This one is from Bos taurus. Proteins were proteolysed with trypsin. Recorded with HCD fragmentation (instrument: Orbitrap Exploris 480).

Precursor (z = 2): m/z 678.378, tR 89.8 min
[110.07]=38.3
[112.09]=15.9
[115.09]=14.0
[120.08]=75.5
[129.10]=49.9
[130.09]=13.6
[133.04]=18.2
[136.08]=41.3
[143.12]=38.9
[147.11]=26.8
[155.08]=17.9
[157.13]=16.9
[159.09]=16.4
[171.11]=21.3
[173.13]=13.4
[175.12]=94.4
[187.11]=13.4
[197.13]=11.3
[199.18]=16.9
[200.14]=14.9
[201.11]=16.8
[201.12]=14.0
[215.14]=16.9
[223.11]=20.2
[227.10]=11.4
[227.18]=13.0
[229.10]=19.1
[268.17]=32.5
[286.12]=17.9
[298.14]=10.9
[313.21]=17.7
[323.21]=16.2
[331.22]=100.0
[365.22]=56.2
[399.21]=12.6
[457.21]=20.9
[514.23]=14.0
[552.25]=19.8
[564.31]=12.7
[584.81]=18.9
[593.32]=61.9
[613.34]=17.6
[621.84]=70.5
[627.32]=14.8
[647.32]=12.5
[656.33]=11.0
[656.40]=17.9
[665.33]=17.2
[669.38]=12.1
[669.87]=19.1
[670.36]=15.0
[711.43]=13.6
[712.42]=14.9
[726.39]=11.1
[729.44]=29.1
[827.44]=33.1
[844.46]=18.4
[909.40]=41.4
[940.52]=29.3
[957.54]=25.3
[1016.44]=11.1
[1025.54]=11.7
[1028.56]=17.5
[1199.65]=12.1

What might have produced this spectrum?
1. LGPMLDVLADRR (confidence 99%)

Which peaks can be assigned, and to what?
- y2, 331.22
- y1, 175.12
- y11^2, 621.84
- y10^2, 593.32
- y6^2, 365.22
- a2, 143.12
- y7-NH3, 827.44
- b3, 268.17
- y8-NH3, 940.52
- y6, 729.44
- b2, 171.11
- PMLD internal, 457.21
- p-H2O^2 M+1, 669.87
- PM internal, 229.10
- y10-NH3^2, 584.81
- y7, 844.46
- GPM internal, 286.12
- GP internal, 155.08
- y2-H2O, 313.21
- y5-NH3, 613.34
- PM-CO internal, 201.11
- imm(R-NH3), 112.09
- y6-NH3, 712.42
- b6, 627.32
- y6-H2O, 711.43
- b4, 399.21
- p-H2O^2, 669.38
- b10, 1025.54
- b7, 726.39

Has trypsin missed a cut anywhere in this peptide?
The count is 1, after R11.